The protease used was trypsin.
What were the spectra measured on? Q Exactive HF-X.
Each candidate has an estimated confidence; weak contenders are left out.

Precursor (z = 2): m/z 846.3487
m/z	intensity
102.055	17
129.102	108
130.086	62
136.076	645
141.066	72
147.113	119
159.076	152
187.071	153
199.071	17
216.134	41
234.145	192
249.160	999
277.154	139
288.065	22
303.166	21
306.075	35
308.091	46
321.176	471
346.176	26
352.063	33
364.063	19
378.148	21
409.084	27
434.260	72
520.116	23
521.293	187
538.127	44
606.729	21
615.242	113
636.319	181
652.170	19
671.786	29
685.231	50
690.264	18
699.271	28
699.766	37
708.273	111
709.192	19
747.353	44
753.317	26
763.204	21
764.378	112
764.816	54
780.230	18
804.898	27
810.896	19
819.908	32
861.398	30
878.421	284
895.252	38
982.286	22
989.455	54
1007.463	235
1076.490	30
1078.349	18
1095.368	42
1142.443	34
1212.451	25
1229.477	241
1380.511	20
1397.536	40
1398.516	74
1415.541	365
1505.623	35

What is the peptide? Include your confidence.
1. YIC(gsh)ENQDSISSK (90%)

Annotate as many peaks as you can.
147.113 (y1) | 234.145 (y2) | 321.176 (y3) | 434.260 (y4) | 521.293 (y5) | 636.319 (y6) | 764.378 (y7) | 878.421 (y8) | 1007.463 (y9) | 1415.541 (y10) | 708.273 (y10(2+)) | 764.816 (y11(2+)) | 277.154 (b2) | 685.231 (b3) | 129.102 (y1-18) | 130.086 (y1-17) | 216.134 (y2-18) | 303.166 (y3-18) | 747.353 (y7-17) | 861.398 (y8-17) | 989.455 (y9-18) | 1397.536 (y10-18) | 1398.516 (y10-17) | 699.271 (y10-18(2+)) | 699.766 (y10-17(2+)) | 249.160 (a2) | 520.116 (internal C(gsh)E-18) | 538.127 (internal C(gsh)E) | 652.170 (internal C(gsh)EN) | 780.230 (internal C(gsh)ENQ) | 102.055 (imm. E) | 136.076 (imm. Y)

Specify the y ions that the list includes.
y1, y2, y3, y4, y5, y6, y7, y8, y9, y10 and y11.

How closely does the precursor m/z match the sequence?
Expected m/z 846.3480; deviation +0.8 ppm.

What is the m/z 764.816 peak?
Identity of m/z 764.816: y11(2+) - the last 11 residues (ICENQDSISSK), charge 2+.